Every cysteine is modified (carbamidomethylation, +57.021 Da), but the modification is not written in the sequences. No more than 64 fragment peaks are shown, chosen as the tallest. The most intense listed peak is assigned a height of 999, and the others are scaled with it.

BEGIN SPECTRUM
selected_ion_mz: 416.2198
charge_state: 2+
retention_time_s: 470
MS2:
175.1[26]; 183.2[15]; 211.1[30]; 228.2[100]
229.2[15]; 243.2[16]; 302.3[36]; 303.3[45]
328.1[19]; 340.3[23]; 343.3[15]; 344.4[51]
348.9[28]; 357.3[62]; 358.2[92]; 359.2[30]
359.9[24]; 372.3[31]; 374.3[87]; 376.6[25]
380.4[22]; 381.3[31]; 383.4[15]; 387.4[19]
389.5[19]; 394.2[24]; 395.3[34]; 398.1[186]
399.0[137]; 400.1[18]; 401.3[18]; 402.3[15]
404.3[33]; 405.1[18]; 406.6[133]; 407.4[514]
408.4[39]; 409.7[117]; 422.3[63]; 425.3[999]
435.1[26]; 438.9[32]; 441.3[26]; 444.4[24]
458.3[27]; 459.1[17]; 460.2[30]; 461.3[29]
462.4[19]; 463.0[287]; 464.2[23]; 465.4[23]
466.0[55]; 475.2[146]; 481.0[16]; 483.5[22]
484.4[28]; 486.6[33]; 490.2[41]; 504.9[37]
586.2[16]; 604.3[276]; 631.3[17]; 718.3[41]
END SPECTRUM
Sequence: LNETAQR
P(correct): 0.99
Elemental formula: C33H58N12O13
Monoisotopic mass: 830.4246 Da
Mass error: +0.5 ppm
Intensity explained: 29%
Bonds covered: 6 of 6
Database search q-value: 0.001
Source protein: Mitochondria-eating protein C-terminal domain-containing protein (A0A8W8KSA7)
Position in protein: 245-251
Order not shown by the fragments: none
Peak labels: 175.1 (y1) | 211.1 (b2-17) | 228.2 (b2) | 303.3 (y2) | 340.3 (b3-17) | 374.3 (y3) | 407.4 (parent-18^2+) | 441.3 (b4-17) | 475.2 (y4) | 604.3 (y5) | 718.3 (y6)

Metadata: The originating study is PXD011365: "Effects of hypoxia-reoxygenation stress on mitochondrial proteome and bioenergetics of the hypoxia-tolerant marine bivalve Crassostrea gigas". Material from Magallana gigas was analysed. The sample: material: gill mitochondria; extract: phosphoprotein-enriched mitochondrial proteins. Peptides were produced with trypsin as the protease. Fragmentation by CID. The fragment scans are low resolution (about ±0.5 m/z).